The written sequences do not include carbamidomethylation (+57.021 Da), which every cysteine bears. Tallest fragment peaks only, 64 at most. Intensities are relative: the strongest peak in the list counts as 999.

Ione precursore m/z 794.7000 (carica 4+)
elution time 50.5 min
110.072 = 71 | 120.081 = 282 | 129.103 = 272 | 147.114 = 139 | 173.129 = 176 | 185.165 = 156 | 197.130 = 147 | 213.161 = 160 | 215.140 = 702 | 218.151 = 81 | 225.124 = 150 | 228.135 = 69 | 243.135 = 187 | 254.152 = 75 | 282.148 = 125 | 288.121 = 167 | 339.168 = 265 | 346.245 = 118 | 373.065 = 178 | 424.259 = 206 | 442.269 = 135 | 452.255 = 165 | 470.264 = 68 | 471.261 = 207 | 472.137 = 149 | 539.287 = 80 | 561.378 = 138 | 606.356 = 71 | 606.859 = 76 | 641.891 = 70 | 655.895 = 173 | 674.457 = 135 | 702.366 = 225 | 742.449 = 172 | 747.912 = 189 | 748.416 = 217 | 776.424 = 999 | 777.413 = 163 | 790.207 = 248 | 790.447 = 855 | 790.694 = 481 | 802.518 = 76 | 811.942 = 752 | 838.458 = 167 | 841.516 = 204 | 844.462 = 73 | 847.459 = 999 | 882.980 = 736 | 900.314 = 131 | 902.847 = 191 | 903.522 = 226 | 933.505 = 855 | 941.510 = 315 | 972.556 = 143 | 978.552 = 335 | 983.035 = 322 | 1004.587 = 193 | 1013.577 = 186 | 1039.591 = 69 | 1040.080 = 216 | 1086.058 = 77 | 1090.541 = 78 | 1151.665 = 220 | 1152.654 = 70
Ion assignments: 147.11 (y1 +K) | 218.15 (y2 +A) | 346.25 (y3 +K) | 561.38 (y5 +SK) | 674.46 (y6 +L) | 802.52 (y7 +Q) | 1004.59 (y9 +AM) | 1151.67 (y10 +F) | 747.91 (y14++) | 776.42 (y15++ +G) | 811.94 (y16++ +A) | 847.46 (y17++ +A) | 882.98 (y18++ +A) | 933.51 (y19++ +T) | 983.04 (y20++ +V) | 1039.59 (y21++ +L) | 902.85 (y27+++) | 978.55 (y30+++ +GGL) | 243.14 (b2 +EL) | 470.26 (b5 +GGL) | 606.36 (b12++) | 655.90 (b13++ +V) | 748.42 (b24+++) | 129.10 (y1-H2O) | 838.46 (y17-H2O++) | 225.12 (b2-H2O) | 282.15 (b3-H2O) | 339.17 (b4-H2O) | 452.26 (b5-H2O) | 539.29 (b6-H2O) | 215.14 (a2) | 442.27 (a5) | 790.45 (p-NH3++++) | 185.17 (int. VL-CO) | 213.16 (int. VL) | 228.14 (int. LGG) | 120.08 (immonium F) | 606.86 (b12++ 13C) | 790.69 (p-NH3++++ 13C)
Sequence: ELGGLSEGKKVLVTAAAGGTGQFAMQLSKKAK - 0.99
Calculated mass: 3174.7435 Da
Error: +8.6 ppm
Share of listed intensity explained: 74%
From protein: Prostaglandin reductase 3 (PTGR3, Q8N4Q0)
Protein positions: 166-197
Taxon: Homo sapiens
Measured neutral mass: 3174.771 Da
Residues whose order the peaks leave open: E1-L2, G3-L5, S6-V11, G19-Q22, S28-K29

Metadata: Taxonomy: Homo sapiens. Proteins were proteolysed with trypsin. Fragmentation used: HCD.